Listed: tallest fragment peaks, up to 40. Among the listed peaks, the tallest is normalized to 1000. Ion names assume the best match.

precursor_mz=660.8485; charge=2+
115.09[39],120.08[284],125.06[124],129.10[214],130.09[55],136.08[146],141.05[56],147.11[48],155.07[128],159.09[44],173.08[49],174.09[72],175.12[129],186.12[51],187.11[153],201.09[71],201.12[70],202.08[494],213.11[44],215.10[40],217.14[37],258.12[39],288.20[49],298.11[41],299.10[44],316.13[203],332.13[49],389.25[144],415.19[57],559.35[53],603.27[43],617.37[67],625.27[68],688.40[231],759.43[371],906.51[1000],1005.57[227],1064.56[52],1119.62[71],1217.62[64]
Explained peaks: 175.12 = y1, 288.20 = y2, 389.25 = y3, 617.37 = y5, 688.40 = y6, 759.43 = y7, 906.51 = y8, 1005.57 = y9, 1119.62 = y10, 202.08 = b2, 316.13 = b3, 415.19 = b4, 298.11 = b3-H2O, 299.10 = b3-NH3, 174.09 = a2, 120.08 = F immonium
Leading candidate: NSNVFAALDTLR (firm, 99%)
Chemical formula: C57H93N17O19; Theoretical neutral mass: 1319.6834 Da; Matched intensity: 67%; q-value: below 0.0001; Precursor neutral mass: 1319.682 Da; Order not fixed by the main ion series: N1-S2, L8-D9

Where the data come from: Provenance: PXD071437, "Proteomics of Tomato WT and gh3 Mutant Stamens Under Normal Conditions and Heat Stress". Organism of origin: Solanum lycopersicum. The digest was prepared with trypsin. The mass spectrometer used for acquisition was Q Exactive.